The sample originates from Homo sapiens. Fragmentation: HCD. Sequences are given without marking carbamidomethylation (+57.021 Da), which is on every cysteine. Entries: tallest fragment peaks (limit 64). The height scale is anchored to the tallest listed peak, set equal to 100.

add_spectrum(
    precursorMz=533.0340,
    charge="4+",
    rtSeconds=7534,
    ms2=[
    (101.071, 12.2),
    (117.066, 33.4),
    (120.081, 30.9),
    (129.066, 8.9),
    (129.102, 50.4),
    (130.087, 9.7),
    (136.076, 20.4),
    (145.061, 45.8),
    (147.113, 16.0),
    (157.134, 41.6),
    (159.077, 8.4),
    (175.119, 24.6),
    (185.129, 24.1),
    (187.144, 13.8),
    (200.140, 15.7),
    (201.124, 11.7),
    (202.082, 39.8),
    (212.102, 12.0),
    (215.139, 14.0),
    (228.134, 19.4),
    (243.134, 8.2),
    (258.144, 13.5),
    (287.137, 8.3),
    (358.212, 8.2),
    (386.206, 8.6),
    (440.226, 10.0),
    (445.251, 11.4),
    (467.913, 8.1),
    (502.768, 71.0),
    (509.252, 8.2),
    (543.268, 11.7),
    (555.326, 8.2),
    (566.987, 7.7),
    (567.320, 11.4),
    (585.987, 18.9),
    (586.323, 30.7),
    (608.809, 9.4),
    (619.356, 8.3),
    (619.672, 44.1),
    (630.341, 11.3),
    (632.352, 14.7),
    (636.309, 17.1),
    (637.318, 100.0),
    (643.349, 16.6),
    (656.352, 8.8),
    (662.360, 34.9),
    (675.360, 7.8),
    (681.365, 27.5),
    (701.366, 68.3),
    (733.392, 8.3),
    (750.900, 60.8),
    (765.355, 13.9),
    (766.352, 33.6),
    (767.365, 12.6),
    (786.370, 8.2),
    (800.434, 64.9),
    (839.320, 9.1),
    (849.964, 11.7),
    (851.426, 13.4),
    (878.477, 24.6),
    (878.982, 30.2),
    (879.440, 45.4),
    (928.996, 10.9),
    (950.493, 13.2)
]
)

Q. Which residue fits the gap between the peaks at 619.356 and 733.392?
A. The observed gap, 114.036, agrees with the residue mass of asparagine (N), 114.043.

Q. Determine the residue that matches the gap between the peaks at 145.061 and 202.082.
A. With a residue mass of 57.021, glycine (G) matches the gap of 57.021.

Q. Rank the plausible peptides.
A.
  SGGATGVVVKGPDDRNPISFR (confident)

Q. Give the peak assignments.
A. {"101.071": "internal GA-CO", "117.066": "a(2)", "120.081": "immonium F", "129.066": "internal GA", "145.061": "b(2)", "159.077": "internal TG", "175.119": "y(1)", "201.124": "internal IS", "202.082": "b(3)", "212.102": "internal NP", "258.144": "internal TGV", "287.137": "internal GGAT", "445.251": "y(7) 2+", "467.913": "y(12) 3+", "502.768": "y(8) 2+", "566.987": "y(15) 3+", "567.320": "y(15) 3+ 13C", "585.987": "y(16) 3+", "586.323": "y(16) 3+ 13C", "608.809": "y(10) 2+", "619.356": "y(5)", "619.672": "y(17) 3+", "637.318": "y(11) 2+", "643.349": "y(18) 3+", "662.360": "y(19) 3+", "681.365": "y(20) 3+", "701.366": "y(12) 2+", "733.392": "y(6)", "750.900": "y(13) 2+", "800.434": "y(14) 2+", "849.964": "y(15) 2+", "878.477": "y(16) 2+", "878.982": "y(16) 2+ 13C", "928.996": "y(17) 2+"}

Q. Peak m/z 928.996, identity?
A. m/z 928.996 is labelled y(17) 2+, which refers to the last 17 residues (TGVVVKGPDDRNPISFR), charge 2+.

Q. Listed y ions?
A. y1, y5, y6, y7, y8, y10, y11, y12, y13, y14, y15, y16, y17, y18, y19 and y20.

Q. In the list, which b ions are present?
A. b2 and b3.